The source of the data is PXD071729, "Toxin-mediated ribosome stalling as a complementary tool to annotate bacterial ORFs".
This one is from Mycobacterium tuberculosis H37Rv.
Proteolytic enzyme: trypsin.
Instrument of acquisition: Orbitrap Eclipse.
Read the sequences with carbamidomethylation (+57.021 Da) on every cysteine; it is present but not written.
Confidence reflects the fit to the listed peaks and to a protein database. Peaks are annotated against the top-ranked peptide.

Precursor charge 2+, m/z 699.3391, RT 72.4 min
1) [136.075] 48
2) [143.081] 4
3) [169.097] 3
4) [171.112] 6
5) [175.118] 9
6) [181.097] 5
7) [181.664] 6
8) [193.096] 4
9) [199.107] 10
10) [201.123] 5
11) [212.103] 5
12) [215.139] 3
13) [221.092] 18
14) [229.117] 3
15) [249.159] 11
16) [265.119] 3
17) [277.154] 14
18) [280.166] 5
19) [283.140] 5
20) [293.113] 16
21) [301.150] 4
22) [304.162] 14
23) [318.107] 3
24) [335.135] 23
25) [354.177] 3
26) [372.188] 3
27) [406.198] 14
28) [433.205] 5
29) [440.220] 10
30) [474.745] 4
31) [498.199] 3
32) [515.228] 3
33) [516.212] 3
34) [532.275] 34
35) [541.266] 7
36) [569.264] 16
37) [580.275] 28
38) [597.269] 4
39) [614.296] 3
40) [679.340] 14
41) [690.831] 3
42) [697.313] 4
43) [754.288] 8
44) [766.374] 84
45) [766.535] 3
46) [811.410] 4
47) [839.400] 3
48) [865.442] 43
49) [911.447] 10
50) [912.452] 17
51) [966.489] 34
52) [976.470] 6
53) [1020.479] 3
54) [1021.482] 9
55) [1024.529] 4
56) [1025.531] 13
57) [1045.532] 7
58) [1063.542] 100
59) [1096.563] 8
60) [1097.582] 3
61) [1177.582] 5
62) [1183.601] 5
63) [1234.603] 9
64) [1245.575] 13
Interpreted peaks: Y immonium 136.075 | internal PT-CO 171.112 | y1 175.118 | internal PT-H2O 181.097 | a2 193.096 | internal PT 199.107 | internal TV 201.123 | internal NP 212.103 | b2 221.092 | y2 304.162 | b3-NH3 318.107 | b3 335.135 | y3 433.205 | y8-H2O^2 474.745 | b5-H2O 515.228 | b5-NH3 516.212 | y9^2 532.275 | y4 580.275 | b6-H2O 614.296 | y5 679.340 | prec-NH3^2 690.831 | y6 766.374 | y7 865.442 | y8 966.489 | y9-H2O 1045.532 | y9 1063.542 | y10 1177.582 | y11 1234.603
Candidates:
* YGNPTVSVFEER (confidence 99%)
Modifications: none | Formula: C62H92N16O21 | Bonds covered: 11 of 11 | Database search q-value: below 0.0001 | Protein match: O-succinylhomoserine sulfhydrylase (metZ, P9WGB5)